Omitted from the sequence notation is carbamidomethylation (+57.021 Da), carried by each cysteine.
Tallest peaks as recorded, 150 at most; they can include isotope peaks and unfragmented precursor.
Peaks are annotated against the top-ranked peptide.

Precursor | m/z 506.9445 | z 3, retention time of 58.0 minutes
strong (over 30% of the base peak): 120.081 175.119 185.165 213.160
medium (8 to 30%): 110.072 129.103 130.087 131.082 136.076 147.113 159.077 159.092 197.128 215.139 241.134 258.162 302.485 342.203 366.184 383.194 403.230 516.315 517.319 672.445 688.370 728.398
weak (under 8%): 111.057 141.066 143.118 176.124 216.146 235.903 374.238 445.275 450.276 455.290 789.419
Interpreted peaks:
147.113,y1 +K
374.238,y3 +VQ
445.275,y4 +A
688.370,y6 +NE
789.419,y7 +T
213.160,b2 +LV
342.203,b3 +E
455.290,b4 +I
129.103,y1-18
130.087,y1-17
185.165,a2
120.081,immonium F
Candidate sequences:
#1 LVEIFQTNEAVQK 99%
Theoretical neutral mass: 1517.8090 Da
Error: +1.8 ppm
Bonds covered: 8 of 12
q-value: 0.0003
Source protein: MetQ/NlpA family ABC transporter substrate-binding protein (NMQ05_05960, A0ACD4B9F6)
Location: 256-268
Order not shown by the fragments: L1-V2, F5-Q6, N8-E9, V11-Q12

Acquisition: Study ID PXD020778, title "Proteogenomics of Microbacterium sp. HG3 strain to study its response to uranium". Sampled organism(s): Microbacterium sp. Sample conditions: strain: HG3. Enzyme used for proteolysis: trypsin. Measured on Q Exactive HF.